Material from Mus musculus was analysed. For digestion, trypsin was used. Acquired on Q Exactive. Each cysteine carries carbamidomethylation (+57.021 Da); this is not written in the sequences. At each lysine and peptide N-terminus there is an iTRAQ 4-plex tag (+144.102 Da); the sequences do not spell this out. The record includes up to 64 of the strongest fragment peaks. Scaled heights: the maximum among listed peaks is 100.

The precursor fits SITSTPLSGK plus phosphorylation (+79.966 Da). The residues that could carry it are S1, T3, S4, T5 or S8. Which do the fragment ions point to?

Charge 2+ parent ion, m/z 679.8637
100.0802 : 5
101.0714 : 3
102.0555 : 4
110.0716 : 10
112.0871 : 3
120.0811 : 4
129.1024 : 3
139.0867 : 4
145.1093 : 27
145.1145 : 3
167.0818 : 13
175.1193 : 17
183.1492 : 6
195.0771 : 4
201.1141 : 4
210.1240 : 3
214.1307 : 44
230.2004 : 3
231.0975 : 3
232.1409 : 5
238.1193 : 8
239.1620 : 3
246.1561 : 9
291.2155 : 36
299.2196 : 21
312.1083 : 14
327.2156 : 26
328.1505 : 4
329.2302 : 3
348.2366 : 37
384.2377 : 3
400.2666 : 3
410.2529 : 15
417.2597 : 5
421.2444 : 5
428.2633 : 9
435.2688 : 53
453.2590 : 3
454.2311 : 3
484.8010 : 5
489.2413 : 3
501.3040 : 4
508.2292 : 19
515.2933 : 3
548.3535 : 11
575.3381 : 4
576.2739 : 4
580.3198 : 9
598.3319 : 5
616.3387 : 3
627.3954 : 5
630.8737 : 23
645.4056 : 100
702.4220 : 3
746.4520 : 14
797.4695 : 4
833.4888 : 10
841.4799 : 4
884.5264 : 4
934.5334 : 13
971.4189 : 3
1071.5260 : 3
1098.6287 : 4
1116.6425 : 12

S1 carries the modification: S[Phospho]ITSTPLSGK. Putting the modification on S1 matches b1 at 312.1083 and y8 at 934.5334; putting it on T3 does not. The modification must be on S1, not on S4, to fit b1 at 312.1083, y7 at 833.4888 and y8 at 934.5334. b1 at 312.1083, y6 at 746.4520 and y8 at 934.5334 can be matched with the modification on S1, but not with it on T5.

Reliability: near certain, 99%
Matched peaks:
- y1, 291.22
- y2, 348.24
- y3, 435.27
- y4, 548.35
- y5, 645.41
- y6, 746.45
- y7, 833.49
- y8, 934.53
- b1, 312.11
- y3-H2O, 417.26
- y5-H2O, 627.40
- b2-H3PO4, 327.22
- b3-H3PO4, 428.26
- b3-H2O, 508.23
- b4-H3PO4, 515.29
- b5-H3PO4, 616.34
- parent-H3PO4²⁺, 630.87
- whole tag, 145.11